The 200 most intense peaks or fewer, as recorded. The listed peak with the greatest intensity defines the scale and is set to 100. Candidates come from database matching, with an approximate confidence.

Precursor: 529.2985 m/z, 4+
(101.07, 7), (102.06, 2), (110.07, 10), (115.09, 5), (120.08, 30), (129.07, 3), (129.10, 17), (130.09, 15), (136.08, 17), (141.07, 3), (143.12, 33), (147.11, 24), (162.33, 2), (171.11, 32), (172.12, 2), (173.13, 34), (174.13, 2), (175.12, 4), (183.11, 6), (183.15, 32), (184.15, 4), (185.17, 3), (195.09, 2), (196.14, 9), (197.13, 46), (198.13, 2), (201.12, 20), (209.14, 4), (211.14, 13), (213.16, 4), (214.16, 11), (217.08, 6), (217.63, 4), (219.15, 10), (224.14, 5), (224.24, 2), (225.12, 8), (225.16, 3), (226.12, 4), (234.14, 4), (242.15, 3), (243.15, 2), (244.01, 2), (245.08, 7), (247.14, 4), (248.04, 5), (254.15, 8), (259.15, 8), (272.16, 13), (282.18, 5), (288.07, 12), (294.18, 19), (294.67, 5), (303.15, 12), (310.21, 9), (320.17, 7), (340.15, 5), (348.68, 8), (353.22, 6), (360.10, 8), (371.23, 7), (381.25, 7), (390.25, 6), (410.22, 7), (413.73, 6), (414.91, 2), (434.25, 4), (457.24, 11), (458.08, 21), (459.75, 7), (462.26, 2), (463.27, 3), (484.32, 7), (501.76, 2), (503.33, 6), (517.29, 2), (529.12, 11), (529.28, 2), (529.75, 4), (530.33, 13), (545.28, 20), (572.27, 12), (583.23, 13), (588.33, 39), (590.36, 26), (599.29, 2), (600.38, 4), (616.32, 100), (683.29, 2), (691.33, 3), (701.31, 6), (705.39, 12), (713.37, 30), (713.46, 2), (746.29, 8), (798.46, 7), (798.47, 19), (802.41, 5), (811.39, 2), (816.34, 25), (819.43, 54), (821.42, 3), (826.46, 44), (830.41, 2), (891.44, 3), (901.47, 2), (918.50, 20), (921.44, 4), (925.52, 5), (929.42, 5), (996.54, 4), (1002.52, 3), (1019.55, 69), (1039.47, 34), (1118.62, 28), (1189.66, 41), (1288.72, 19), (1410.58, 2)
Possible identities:
1. YRPQAPIVAVTVNDSISRK, probability 99%
Modified residues: none
Mass error: +0.2 ppm
Bonds covered: 15 of 18
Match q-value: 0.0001
Order not fixed by the main ion series: Y1-R2, P3-Q4, S17-R18
Annotation: y1 = 147.11, y3 = 390.25, y4 = 503.33, y5 = 590.36, y6 = 705.39, y7 = 819.43, y7^2+ = 410.22, y8 = 918.50, y8^2+ = 459.75, y9 = 1019.55, y10 = 1118.62, y11 = 1189.66, y12 = 1288.72, b2 = 320.17, b4 = 545.28, b5 = 616.32, b6 = 713.37, b7 = 826.46, b7^2+ = 413.73, b8^2+ = 463.27, y1-H2O = 129.10, y1-NH3 = 130.09, y7-NH3 = 802.41, y8-NH3 = 901.47, y9-NH3 = 1002.52, y9-NH3^2+ = 501.76, b2-NH3 = 303.15, b5-NH3 = 599.29, b6-NH3^2+ = 348.68, a4 = 517.29, a5 = 588.33, a7 = 798.46, internal-VA-CO = 143.12, internal-VA = 171.11, internal-VT-CO = 173.13, internal-VT-H2O = 183.11, internal-PI-CO = 183.15, internal-IV-CO = 185.17, internal-VT = 201.12, internal-PI = 211.14, internal-IV = 213.16, internal-PQ = 226.12, internal-AVT-H2O = 254.15, internal-AVT = 272.16, internal-API = 282.18, internal-PIV = 310.21, internal-VAVT = 371.23, internal-APIV = 381.25, imm. Q = 101.07, imm. Y = 136.08, internal-VA iso1 = 172.12, internal-VT-CO iso1 = 174.13, internal-PI-CO iso1 = 184.15

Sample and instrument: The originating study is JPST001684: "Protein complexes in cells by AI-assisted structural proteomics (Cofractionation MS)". The specimen is from Bacillus subtilis subsp. subtilis str. 168. Experimental condition: strain: 168. Digestion of the proteins employed trypsin. Note that the instrument was Q Exactive.